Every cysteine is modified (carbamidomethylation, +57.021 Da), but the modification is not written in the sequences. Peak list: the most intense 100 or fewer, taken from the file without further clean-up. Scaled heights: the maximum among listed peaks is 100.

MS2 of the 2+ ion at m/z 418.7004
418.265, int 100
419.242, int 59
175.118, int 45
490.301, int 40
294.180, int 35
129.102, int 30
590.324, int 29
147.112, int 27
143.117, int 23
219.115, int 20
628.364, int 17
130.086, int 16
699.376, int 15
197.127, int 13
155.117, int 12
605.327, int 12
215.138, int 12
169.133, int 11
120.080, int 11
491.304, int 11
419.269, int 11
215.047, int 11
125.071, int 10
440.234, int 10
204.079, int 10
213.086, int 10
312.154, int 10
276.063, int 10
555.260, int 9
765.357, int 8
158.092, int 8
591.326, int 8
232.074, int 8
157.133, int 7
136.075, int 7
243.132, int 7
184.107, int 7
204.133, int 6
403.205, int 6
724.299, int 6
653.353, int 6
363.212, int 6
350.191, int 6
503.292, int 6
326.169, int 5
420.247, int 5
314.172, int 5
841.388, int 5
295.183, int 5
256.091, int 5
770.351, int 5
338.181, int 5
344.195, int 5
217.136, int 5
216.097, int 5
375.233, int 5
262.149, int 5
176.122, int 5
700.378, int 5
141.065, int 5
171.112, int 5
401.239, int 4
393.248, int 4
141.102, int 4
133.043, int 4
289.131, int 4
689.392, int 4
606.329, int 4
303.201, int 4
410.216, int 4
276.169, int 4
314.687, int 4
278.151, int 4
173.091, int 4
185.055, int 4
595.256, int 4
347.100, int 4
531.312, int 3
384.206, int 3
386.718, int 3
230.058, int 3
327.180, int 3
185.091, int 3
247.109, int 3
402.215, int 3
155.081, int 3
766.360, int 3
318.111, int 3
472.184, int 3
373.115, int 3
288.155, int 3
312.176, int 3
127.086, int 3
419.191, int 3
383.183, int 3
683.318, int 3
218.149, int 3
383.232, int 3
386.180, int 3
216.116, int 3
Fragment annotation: immonium F at 120.080 | y1-18 at 129.102 | y1-17 at 130.086 | immonium C(cam) at 133.043 | y1 at 147.112 | a2 at 204.079 | b2 at 232.074 | y2-18 at 276.169 | y2 at 294.180 | y2+i at 295.183 | internal DPV at 312.154 | internal PVF at 344.195 | b3 at 347.100 | internal CDP at 373.115 | y6^2 at 383.183 | y3 at 393.248 | internal CDPV at 472.184 | y4 at 490.301 | y4+i at 491.304 | y5 at 605.327 | y5+i at 606.329 | y6 at 765.357 | y6+i at 766.360
First choice: ACDPVFK - very high
PTMs: only the fixed ones; Molecular formula: C37H57N9O11S; Precursor mass error: -4.3 ppm; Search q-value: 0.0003; Order taken from the database: none

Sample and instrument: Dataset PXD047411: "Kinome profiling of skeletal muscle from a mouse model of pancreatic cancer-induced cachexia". In terms of species, the sample is from Mus musculus. Sample details: strain: C57BL/6J; material: quadriceps muscle; extract: multiplexed kinase inhibitor bead enrichment. Cleaved with trypsin. For these measurements the instrument was Q Exactive HF and fragmentation was done by HCD.